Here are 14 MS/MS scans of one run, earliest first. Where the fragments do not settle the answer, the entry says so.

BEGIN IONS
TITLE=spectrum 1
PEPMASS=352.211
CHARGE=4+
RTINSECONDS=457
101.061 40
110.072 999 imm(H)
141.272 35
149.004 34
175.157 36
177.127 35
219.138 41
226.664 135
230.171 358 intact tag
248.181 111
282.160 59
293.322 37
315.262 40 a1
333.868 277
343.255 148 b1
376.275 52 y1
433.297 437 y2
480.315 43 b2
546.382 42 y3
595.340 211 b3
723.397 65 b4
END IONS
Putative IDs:
#1 [TMT6plex]-LHDQHLGK[TMT6plex] [very strong, 99%]
Molecular formula: C57[13C]8H106N16[15N]2O16
Order not fixed by the main ion series: none

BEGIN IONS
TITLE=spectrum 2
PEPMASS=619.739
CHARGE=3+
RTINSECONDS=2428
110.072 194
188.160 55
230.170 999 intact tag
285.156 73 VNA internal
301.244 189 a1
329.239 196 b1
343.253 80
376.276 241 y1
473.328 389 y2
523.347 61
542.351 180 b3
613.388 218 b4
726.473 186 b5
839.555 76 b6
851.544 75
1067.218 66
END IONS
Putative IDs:
#1 [TMT6plex]-VVNALITSK[TMT6plex]PK[TMT6plex] [very strong, 99%]
Molecular formula: C77[13C]12H156N17[15N]3O21
Order not fixed by the main ion series: V2-N3, T7-K9

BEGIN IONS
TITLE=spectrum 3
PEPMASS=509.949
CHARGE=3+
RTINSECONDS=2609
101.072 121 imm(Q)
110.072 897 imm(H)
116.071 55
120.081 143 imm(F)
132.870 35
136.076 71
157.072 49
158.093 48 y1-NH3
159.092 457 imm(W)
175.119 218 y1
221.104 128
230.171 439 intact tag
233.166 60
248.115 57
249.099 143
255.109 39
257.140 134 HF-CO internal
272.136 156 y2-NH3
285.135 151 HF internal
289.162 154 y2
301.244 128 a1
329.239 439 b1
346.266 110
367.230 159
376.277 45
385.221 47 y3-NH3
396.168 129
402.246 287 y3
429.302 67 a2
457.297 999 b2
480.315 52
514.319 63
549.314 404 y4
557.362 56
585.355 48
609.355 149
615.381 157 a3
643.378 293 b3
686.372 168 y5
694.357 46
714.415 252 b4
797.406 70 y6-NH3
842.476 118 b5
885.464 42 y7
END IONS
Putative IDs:
#1 [TMT6plex]-VQWAQHFINR [very strong, 99%]
Molecular formula: C68[13C]4H107N20[15N]O16
Order not fixed by the main ion series: none

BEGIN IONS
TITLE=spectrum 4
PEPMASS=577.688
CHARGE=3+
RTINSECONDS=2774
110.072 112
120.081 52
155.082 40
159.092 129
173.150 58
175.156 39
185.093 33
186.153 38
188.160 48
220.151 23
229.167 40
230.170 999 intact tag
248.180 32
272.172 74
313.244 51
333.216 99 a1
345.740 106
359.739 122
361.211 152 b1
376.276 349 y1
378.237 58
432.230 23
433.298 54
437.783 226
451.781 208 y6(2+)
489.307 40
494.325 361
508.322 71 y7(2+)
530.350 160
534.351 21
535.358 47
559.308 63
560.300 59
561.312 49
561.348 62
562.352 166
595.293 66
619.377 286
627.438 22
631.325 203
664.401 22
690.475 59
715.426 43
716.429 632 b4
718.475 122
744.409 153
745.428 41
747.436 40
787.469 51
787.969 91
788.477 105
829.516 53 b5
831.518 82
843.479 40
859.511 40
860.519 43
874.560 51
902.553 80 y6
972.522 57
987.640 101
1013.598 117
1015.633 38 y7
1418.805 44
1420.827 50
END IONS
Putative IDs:
#1 [TMT6plex]-MELILTQTVPK[TMT6plex] [moderate, 70%]
#2 none of these [very weak, 30%]

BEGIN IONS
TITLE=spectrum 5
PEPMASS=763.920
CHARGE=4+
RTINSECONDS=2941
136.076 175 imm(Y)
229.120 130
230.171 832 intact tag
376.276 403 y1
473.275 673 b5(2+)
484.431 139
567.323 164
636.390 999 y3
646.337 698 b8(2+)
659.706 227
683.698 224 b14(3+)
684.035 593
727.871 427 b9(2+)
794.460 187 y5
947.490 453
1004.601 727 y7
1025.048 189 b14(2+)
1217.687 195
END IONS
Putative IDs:
#1 [TMT6plex]-K[TMT6plex]GGEDSQMYIIRPDPLGTPYK[TMT6plex] [strong, 90%]
Molecular formula: C129[13C]12H225N30[15N]3O39S
Order not fixed by the main ion series: K1-D5, S6-M8, I10-D14, P15-L16, G17-T18, P19-Y20

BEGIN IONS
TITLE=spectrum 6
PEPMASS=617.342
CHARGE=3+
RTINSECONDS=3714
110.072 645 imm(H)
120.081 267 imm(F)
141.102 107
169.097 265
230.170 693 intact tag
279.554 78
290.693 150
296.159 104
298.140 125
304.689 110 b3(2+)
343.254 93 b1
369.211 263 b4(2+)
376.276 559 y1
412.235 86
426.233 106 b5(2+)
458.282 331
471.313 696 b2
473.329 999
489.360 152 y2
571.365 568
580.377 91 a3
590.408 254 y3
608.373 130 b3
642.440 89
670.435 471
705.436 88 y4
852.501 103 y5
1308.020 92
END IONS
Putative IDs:
#1 [TMT6plex]-LQHENFFDTLK[TMT6plex] [very strong, 99%]
Molecular formula: C80[13C]8H134N18[15N]2O23
Order not fixed by the main ion series: none

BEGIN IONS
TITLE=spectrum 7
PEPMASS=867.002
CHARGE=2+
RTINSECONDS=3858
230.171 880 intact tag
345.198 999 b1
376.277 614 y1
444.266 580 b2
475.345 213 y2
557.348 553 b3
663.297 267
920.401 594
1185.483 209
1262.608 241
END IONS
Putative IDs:
#1 [TMT6plex]-DVLASMGQLNVK[TMT6plex] [strong, 90%]
Molecular formula: C70[13C]8H135N17[15N]2O22S
Order not fixed by the main ion series: A4-N10

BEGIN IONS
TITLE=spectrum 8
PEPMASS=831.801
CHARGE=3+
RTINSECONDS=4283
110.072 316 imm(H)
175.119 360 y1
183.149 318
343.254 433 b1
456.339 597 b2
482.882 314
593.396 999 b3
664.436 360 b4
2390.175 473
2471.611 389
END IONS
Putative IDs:
#1 [TMT6plex]-IIHAPNTPISGIYSQAVLVDR [strong, 90%]
Molecular formula: C110[13C]4H186N29[15N]O32
Order not fixed by the main ion series: P5-D20

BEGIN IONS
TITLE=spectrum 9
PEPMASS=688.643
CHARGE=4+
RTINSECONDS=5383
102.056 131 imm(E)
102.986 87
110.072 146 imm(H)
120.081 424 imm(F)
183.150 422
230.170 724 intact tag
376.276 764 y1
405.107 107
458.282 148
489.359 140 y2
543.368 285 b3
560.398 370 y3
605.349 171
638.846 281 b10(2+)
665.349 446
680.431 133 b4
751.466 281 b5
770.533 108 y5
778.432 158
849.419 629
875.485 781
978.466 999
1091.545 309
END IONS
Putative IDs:
#1 [TMT6plex]-VITHAPANNEFLPSFNPIALK[TMT6plex] [strong, 90%]
Molecular formula: C123[13C]8H205N29[15N]2O33
Order not fixed by the main ion series: V1-T3, P6-E10, F11-N16, P17-I18

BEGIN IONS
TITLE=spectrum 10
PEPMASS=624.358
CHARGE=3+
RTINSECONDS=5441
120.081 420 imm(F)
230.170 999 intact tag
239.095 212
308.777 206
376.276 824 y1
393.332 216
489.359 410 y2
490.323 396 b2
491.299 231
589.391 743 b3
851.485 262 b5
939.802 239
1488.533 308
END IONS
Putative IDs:
#1 [TMT6plex]-LFVFDTNTNTIK[TMT6plex] [strong, 90%]
Molecular formula: C81[13C]8H141N17[15N]2O24
Order not fixed by the main ion series: L1-F2, F4-D5, T6-T10

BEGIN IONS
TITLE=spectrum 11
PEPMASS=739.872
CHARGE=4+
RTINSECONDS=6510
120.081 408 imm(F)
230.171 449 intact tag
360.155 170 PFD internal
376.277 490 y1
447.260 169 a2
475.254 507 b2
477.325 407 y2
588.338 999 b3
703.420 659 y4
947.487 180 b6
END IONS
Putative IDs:
#1 [TMT6plex]-NMIPFDQMTIEDLNNTFPETK[TMT6plex] [strong, 90%]
Molecular formula: C125[13C]8H208N28[15N]2O41S2
Order not fixed by the main ion series: N1-M2, P4-D6, Q7-F17, P18-E19

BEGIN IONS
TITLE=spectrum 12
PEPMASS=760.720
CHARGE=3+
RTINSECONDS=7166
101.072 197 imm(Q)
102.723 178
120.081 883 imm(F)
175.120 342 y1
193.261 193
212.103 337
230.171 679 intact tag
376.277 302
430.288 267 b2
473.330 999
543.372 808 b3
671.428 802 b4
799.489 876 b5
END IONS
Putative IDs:
#1 [TMT6plex]-SLLQQFEEALATEEASER [strong, 90%]
Molecular formula: C95[13C]4H159N24[15N]O36
Order not fixed by the main ion series: S1-L2, F6-E17

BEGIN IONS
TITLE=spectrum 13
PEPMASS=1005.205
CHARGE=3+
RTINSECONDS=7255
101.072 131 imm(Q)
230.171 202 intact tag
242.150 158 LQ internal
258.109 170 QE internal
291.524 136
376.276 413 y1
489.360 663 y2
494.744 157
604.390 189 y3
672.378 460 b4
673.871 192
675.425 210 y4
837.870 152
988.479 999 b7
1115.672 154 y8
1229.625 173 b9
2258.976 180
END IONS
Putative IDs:
#1 [TMT6plex]-LEAESNDLQEQIADLQAQIADLK[TMT6plex] [strong, 90%]
Molecular formula: C124[13C]8H219N31[15N]2O46
Order not fixed by the main ion series: L1-E4, S5-D7, L8-Q9, E10-L15, Q16-I19

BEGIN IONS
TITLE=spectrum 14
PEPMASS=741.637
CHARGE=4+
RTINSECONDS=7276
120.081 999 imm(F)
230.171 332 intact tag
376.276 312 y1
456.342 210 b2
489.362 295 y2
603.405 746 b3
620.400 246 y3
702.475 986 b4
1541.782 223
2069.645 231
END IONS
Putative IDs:
#1 [TMT6plex]-IIFVFESALNPGNEEMGEHMIK[TMT6plex] [strong, 90%]
Molecular formula: C128[13C]8H213N29[15N]2O38S2
Order not fixed by the main ion series: I1-I2, F5-H19

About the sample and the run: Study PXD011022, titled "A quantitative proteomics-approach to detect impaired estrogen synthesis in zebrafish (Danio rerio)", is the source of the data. The sample was sourced from Danio rerio. Sample conditions: material: liver; time: 21 days exposure. Proteolysis was carried out with trypsin. Instrument of acquisition: Q Exactive.